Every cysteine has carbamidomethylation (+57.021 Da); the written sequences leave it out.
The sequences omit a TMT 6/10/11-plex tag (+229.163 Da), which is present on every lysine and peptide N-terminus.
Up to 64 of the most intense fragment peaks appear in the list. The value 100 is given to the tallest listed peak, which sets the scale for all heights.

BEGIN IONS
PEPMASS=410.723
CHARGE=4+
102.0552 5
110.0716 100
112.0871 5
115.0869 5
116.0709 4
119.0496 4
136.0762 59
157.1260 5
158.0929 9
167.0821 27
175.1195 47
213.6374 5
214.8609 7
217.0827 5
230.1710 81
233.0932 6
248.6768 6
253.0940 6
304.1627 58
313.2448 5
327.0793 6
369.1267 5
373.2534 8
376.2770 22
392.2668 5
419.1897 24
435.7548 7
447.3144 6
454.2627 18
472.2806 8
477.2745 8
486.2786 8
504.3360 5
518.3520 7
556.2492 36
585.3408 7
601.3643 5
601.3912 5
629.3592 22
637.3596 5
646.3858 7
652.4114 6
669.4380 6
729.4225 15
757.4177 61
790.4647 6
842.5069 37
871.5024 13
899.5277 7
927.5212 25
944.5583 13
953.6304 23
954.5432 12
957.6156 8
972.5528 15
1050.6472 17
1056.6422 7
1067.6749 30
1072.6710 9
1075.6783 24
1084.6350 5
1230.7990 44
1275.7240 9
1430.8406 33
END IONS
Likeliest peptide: RNEQLTLHDER - 99%
Chemical formula: C65[13C]4H115N22[15N]O23
Calculated mass: 1638.8641 Da
Intensity explained: 46%
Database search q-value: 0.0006
Taxon: Homo sapiens
Measured neutral mass: 1638.863 Da
Residues the ladder does not order: R1-E3
Ion assignments:
175.1195,y1
304.1627,y2
419.1897,y3
556.2492,y4
629.3592,b3
757.4177,b4
435.7548,b5 2+
486.2786,b6 2+
1084.6350,b7
158.0929,y1-NH3
477.2745,b6-H2O 2+
601.3643,a3
729.4225,a4
1056.6422,a7
102.0552,immonium E
110.0716,immonium H
112.0871,immonium R-NH3
230.1710,tag ion

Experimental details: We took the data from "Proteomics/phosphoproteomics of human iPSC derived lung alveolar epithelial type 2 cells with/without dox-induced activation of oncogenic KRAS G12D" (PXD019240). Taxonomy: Homo sapiens. Sample conditions: strain: iPSC line with NKX2-1 GFP and SFTPC tdTomato reporters; material: iPSC-derived alveolar epithelial type 2 cells; genotype: doxycycline-inducible KRAS G12D in AAVS1; extract: whole proteome; tmt mix: doxycycline vs vehicle. Digestion of the proteins employed trypsin. Data acquired on Q Exactive HF-X. These are deconvoluted peaks, so an ion of higher charge, the precursor included, can appear at its 1+ m/z.